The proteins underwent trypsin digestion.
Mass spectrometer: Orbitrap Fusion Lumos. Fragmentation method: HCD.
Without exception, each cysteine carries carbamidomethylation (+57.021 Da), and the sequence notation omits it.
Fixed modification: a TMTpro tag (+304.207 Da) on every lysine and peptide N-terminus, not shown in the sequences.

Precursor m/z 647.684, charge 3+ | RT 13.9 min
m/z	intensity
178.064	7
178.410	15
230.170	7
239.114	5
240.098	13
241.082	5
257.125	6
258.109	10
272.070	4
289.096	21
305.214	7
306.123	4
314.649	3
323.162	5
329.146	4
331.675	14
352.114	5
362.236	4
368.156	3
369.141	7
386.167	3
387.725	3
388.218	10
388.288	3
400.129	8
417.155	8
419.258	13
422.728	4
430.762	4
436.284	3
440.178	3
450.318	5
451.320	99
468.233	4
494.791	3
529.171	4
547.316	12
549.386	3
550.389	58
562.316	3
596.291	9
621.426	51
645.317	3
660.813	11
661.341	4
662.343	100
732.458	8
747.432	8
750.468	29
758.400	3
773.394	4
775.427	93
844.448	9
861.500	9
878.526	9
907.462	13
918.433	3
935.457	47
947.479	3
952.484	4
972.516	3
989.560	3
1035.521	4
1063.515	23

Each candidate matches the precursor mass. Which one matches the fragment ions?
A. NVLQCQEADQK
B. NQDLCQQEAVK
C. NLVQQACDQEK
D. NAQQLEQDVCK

Candidate B. Count the b and y ions that match: 2 for A, 11 for B, 2 for C and 3 for D.

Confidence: 99%
Interpreted peaks: {"int QE-H2O": 240.098, "int QQ": 257.125, "int QE": 258.109, "int CQ": 289.096, "whole tag": 305.214, "int QEA": 329.146, "int QQE-H2O": 368.156, "int QQE": 386.167, "int CQQ": 417.155, "b1": 419.258, "y5-H2O^2+": 430.762, "y1": 451.320, "y6-H2O^2+": 494.791, "b2": 547.316, "y2": 550.389, "y3": 621.426, "b3-NH3": 645.317, "b3": 662.343, "y4-H2O": 732.458, "a4": 747.432, "y4": 750.468, "b4-NH3": 758.400, "b4": 775.427, "y5-NH3": 861.500, "y5": 878.526, "a5": 907.462, "b5-NH3": 918.433, "b5": 935.457, "y6-NH3": 989.560, "a6": 1035.521, "b6": 1063.515}